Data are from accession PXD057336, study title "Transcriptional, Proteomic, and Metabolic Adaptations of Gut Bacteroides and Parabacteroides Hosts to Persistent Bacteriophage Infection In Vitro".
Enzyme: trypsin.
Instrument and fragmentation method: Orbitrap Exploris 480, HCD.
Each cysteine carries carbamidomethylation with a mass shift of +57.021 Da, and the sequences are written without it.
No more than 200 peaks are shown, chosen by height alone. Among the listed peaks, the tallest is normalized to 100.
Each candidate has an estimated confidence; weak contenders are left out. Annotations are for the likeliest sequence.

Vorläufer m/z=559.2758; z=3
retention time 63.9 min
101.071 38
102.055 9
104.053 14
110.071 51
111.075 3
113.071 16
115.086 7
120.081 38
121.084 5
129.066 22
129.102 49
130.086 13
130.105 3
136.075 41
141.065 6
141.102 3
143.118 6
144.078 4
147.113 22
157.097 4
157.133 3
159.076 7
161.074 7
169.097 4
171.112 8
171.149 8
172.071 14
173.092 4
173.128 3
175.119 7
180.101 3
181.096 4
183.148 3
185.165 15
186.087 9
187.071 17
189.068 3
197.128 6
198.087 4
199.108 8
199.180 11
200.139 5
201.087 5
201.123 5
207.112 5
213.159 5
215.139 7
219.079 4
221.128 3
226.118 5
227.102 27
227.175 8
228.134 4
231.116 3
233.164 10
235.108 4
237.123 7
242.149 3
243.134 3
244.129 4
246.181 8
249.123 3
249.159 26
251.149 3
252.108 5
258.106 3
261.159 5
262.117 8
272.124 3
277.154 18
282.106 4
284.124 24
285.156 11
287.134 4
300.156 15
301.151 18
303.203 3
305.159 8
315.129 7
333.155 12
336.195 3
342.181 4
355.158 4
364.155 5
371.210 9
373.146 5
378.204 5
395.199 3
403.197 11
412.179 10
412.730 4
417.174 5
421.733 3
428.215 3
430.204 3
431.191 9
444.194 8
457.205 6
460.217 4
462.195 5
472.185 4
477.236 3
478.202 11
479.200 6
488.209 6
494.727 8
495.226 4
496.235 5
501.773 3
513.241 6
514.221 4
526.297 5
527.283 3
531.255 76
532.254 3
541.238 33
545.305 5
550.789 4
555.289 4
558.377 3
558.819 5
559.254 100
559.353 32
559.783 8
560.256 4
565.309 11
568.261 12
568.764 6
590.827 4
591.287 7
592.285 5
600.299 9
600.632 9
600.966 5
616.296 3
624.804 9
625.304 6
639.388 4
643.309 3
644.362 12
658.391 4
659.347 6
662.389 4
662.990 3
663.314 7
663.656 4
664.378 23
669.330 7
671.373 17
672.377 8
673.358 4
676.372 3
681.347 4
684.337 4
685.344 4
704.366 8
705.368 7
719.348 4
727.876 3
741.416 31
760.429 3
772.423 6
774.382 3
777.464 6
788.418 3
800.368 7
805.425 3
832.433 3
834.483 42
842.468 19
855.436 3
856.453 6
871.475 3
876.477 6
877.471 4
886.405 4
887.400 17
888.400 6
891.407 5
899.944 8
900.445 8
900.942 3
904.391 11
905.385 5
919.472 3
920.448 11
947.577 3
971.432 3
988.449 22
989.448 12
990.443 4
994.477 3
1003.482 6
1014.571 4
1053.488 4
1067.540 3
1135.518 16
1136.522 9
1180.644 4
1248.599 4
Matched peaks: y1 +K (147.113); y2 +V (246.181); y3 +G (303.203); y5 +HD (555.289); y6 +N (669.330); y7 +M (800.368); y8 +S (887.400); y9 +T (988.449); y9++ (494.727); y10 +F (1135.518); y10++ (568.261); y11 +L (1248.599); y11++ (624.804); y12++ +I (681.347); y14++ +GE (774.382); b2 +GA (129.066); b3 +G (186.087); b4 +E (315.129); b5 +I (428.215); y1-H2O (129.102); y1-NH3 (130.086); y9-NH3 (971.432); y11-NH3++ (616.296); a2 (101.071); a4 (287.134); int. AGE (258.106); int. DGV (272.124); int. GEI (300.156); imm(E) (102.055); imm(M) (104.053); imm(H) (110.071); imm(F) (120.081); imm(H) 13C (111.075); imm(F) 13C (121.084); y1-H2O 13C (130.105); y9++ 13C (495.226); y10++ 13C (568.764); y11++ 13C (625.304); y8 13C (888.400); y9 13C (989.448); y9 13C2 (990.443); y10 13C (1136.522)
Matches:
#1 GAGEILFTSMNHDGVK [99%]
Modified residues: none | Calculated mass: 1674.8036 Da | Precursor mass error: +1.2 ppm | Matched intensity: 27% | Bond coverage: 13 of 15 | Stretches of unproven order: G1-A2, H12-D13